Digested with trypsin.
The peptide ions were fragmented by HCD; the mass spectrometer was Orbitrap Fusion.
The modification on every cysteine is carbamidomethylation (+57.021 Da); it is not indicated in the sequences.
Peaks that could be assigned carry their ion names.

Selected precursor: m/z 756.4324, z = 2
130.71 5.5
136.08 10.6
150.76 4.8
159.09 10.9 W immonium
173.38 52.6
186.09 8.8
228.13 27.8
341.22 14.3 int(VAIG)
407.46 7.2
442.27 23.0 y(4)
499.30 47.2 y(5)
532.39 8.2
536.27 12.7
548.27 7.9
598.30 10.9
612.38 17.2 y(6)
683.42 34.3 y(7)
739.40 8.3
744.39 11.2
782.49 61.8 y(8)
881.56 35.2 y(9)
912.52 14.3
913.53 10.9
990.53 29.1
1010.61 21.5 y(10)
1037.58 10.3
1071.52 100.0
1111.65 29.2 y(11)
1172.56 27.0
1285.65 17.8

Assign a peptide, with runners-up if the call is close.
LTWTEVVAIGPAVR (prob. 99%)

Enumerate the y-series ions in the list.
y4, y5, y6, y7, y8, y9, y10 and y11.

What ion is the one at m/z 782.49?
At m/z 782.49: y(8), corresponding to the last 8 residues (VAIGPAVR), charge 1+.